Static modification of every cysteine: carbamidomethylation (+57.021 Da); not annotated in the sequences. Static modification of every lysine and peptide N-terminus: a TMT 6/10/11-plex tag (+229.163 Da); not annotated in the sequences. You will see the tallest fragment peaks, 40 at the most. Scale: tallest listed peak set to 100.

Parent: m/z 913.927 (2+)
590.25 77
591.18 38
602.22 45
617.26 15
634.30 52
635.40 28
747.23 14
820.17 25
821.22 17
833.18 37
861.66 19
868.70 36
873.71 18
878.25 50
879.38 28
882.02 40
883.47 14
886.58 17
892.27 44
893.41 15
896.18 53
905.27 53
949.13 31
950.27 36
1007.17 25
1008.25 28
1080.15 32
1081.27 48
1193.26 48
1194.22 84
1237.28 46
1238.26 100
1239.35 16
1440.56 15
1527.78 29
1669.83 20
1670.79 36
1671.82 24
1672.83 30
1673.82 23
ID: ASSDTEEMLPCTTR (very likely)
Formula: C70[13C]4H124N19[15N]O29S2
Share of listed intensity explained: 36%
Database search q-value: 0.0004
Precursor neutral mass: 1825.839 Da
Order not shown by the fragments: A1-D4, T5-E6, P10-R14
Explained peaks:
590.25: b4
634.30: y5
878.25: y7
1193.26: b9
1237.28: y10
591.18: b4 13C
1080.15: b8
949.13: b7
879.38: y7 13C
635.40: y5 13C
820.17: b6
1007.17: y8
821.22: b6 13C
747.23: y6

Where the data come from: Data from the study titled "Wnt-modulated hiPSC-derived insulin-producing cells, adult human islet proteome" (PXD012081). Species: Homo sapiens. Conditions of this sample: run type: fraction series; material: hiPSC-derived pancreatic endocrine cells and adult pancreatic islets (mixed in TMT pool); extract: basic pH reversed-phase peptide fraction. Digestion: trypsin. The fragmentation method was CID, and the measurements were made on Orbitrap Fusion. Expect fragment mass errors of up to 0.5 m/z.